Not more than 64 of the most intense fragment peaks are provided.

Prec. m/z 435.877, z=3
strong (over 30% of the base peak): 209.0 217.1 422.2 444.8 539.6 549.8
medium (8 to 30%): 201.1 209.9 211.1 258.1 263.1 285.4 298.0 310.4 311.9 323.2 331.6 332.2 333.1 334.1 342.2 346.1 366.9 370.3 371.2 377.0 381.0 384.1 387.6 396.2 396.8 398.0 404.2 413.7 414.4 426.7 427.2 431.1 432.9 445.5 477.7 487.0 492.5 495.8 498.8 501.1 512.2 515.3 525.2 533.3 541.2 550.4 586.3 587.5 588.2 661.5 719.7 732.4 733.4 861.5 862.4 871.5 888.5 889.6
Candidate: EVSEEAKEAGEK
Posterior probability: 99%
Lower-ranked matches: none found
Modifications: none | Intensity explained: 29% | Cleavage: one end was not made by the enzyme | Residues the ladder does not order: E1-V2, G10-K12
Assigned peaks:
  323.2 b6 2+
  333.1 y3
  366.9 y7 2+
  404.2 y4
  422.2 y8-H2O 2+
  427.2 b4-H2O
  495.8 y9 2+
  515.3 y5-H2O
  533.3 y5
  539.6 y10 2+
  661.5 y6
  732.4 y7
  733.4 y7 isotope
  861.5 y8
  862.4 y8 isotope

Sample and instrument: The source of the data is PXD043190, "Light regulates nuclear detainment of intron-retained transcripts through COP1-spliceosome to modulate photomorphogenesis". The material is from Arabidopsis thaliana. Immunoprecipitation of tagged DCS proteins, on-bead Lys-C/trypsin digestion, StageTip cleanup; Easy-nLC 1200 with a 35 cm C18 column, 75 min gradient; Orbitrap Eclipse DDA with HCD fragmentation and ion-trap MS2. Experimental condition: genotype: DCS5 overexpression (YFP tag); treatment: immunoprecipitation bait DCS5 (YFP tag). Digestion of the proteins employed trypsin. MS2 fragmentation method: HCD. MS2 resolution: low (0.5 m/z tolerance).